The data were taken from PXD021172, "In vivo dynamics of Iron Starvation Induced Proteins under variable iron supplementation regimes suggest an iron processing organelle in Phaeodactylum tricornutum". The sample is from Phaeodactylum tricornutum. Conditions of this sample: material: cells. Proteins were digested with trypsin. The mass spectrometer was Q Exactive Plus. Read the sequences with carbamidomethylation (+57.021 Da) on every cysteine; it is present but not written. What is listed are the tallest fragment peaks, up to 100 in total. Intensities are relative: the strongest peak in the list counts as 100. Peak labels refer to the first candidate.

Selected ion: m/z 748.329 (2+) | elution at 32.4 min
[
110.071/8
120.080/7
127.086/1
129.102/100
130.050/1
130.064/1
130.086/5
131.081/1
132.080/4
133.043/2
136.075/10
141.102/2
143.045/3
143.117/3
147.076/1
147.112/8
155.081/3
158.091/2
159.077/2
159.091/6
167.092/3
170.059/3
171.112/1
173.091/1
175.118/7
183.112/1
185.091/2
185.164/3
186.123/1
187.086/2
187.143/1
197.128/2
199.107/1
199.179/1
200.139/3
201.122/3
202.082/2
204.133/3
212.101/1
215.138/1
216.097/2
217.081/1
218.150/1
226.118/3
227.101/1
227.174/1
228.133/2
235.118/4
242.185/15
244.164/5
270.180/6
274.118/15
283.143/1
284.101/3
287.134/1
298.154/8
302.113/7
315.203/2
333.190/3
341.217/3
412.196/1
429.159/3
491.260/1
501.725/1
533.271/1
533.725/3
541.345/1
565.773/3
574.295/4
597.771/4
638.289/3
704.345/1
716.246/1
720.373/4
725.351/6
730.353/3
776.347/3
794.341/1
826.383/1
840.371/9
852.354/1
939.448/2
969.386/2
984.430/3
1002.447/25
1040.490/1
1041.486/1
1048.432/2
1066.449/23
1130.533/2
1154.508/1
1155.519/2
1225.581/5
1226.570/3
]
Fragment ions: 147.112: y1; 333.190: y2; 491.260: y4; 638.289: y5; 969.386: y8; 1066.449: y9; 533.725: y9++; 597.771: y10++; 302.113: b2; 129.102: y1-H2O; 130.086: y1-NH3; 574.295: y5-CH4SO; 1002.447: y9-CH4SO; 1048.432: y9-H2O; 501.725: y9-CH4SO++; 565.773: y10-CH4SO++; 284.101: b2-H2O; 412.196: b3-H2O; 274.118: a2; 429.159: internal PESD; 159.091: immonium W
Putative peptide: DWKPESDM[Oxidation]GTWK (high)
Modified residues: oxidation on M8 | Elemental formula: C66H94N16O22S | Explained intensity: 51% | Backbone bonds with an ion: 7 of 11 | Protein: Calreticulin (PHATRDRAFT_41172, B7GDH4) | Protein positions: 41-52 | Order not fixed by the main ion series: D1-W2, E5-D7, G9-T10